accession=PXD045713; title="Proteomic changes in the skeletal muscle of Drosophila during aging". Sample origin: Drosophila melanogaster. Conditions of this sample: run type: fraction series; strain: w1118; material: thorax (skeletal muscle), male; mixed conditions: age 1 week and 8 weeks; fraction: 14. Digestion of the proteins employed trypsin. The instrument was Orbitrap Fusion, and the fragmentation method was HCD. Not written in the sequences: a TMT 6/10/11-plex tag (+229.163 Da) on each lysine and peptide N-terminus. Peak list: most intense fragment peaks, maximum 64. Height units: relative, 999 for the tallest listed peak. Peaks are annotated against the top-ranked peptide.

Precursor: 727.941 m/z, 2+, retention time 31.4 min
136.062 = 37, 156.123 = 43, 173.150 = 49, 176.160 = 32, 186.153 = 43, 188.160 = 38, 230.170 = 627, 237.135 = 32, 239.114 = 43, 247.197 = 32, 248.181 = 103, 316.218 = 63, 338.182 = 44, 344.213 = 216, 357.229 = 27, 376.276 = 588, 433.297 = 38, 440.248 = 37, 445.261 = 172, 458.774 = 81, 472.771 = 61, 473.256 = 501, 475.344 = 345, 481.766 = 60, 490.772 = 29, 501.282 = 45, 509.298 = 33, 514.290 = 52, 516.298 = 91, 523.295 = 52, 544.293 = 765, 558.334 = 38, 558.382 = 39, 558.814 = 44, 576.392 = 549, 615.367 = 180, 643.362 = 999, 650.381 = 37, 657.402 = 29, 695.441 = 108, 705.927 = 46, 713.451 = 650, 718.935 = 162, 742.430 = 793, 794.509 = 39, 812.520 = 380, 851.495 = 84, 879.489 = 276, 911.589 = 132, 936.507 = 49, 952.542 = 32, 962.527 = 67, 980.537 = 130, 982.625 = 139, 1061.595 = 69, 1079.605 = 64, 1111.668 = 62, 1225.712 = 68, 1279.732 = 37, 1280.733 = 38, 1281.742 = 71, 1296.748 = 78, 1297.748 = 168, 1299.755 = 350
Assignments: 376.276 [y1], 475.344 [y2], 576.392 [y3], 713.451 [y4], 357.229 [y4²⁺], 812.520 [y5], 911.589 [y6], 982.625 [y7], 1111.668 [y8], 344.213 [b1], 473.256 [b2], 544.293 [b3], 643.362 [b4], 742.430 [b5], 879.489 [b6], 440.248 [b6²⁺], 980.537 [b7], 490.772 [b7²⁺], 1079.605 [b8], 558.382 [y3-H2O], 695.441 [y4-H2O], 794.509 [y5-H2O], 962.527 [b7-H2O], 481.766 [b7-H2O²⁺], 1061.595 [b8-H2O], 316.218 [a1], 445.261 [a2], 516.298 [a3], 615.367 [a4], 851.495 [a6], 952.542 [a7], 718.935 [parent-H2O²⁺], 237.135 [int(VH)], 239.114 [int(HT)], 338.182 [int(VHT)], 230.170 [tag ion]
Proposed peptides:
- NEAVVHTVK [0.99]
Calculated monoisotopic mass: 1453.8659 Da; Bonds covered: 8 of 8; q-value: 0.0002; Protein's organism: Drosophila melanogaster; Order taken from the database: none